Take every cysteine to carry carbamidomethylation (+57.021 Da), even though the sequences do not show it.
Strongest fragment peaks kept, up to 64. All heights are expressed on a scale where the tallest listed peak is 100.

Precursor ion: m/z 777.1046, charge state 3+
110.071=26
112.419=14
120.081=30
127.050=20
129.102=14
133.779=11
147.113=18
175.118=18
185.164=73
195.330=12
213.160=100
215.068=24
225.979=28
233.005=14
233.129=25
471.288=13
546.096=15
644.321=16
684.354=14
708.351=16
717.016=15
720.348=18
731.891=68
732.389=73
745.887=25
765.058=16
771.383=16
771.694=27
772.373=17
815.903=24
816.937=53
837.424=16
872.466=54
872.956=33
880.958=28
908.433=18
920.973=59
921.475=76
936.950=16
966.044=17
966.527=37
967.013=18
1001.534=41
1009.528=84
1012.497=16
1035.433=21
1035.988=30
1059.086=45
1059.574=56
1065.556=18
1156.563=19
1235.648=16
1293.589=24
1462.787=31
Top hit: VLVSGLQGLPNHIQQEALSLGR (0.90)
Monoisotopic mass: 2328.2914 Da
Mass error: +0.3 ppm
Bond coverage: 8 of 21
Precursor neutral mass: 2328.292 Da
Cleavage: one end was not made by the enzyme
Order not shown by the fragments: V1-L2, G5-L6, G8-L9, P10-I13, Q14-G21
Peak assignments:
immonium H	110.071
y1	175.118
a2	185.164
b2	213.160
y13(2+)	731.891
y13(2+) 13C	732.389
y15(2+)	816.937
y16-NH3(2+)	872.466
y16(2+)	880.958
y18(2+)	966.044
y9	1001.534
y19(2+)	1009.528
y20(2+)	1059.086
y13	1462.787

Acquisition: Material from Scophthalmus maximus was analysed. Sample conditions: material: liver lipid droplets; time: 48 hours post-injection; treatment: PBS injection (control). Enzyme used for proteolysis: trypsin. Instrument and fragmentation method: Q Exactive HF, HCD.